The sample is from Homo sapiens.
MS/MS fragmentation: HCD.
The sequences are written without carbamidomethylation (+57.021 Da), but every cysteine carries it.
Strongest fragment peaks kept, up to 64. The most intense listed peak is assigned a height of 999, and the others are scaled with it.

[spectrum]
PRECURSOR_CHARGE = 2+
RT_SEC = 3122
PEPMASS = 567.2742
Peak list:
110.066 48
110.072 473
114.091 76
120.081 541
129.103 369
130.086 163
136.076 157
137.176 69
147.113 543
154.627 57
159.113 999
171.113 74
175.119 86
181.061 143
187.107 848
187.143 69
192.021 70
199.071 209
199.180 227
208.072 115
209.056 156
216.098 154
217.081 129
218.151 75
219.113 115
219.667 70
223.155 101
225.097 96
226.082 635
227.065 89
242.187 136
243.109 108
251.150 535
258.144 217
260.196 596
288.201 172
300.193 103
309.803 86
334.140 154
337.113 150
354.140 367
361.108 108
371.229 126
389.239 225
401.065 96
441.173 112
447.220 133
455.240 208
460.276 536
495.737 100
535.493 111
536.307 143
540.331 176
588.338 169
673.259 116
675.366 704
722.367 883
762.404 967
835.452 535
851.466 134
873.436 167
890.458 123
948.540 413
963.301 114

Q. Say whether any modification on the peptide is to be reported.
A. The answer is no.

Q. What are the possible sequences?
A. ENQSSQAELK (confidence 99%)

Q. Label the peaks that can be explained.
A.
762.40: y7
675.37: y6
226.08: b2-H2O
260.20: y2
147.11: y1
460.28: y4
129.10: y1-H2O
354.14: b3-H2O
389.24: y3
588.34: y5
873.44: y8-NH3
130.09: y1-NH3
216.10: a2
242.19: y2-H2O
371.23: y3-H2O
890.46: y8
441.17: b4-H2O
227.07: b2-NH3

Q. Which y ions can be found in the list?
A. y1, y2, y3, y4, y5, y6, y7 and y8.

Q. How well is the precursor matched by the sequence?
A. The mass error is -1.9 ppm, as the calculated m/z is 567.2753.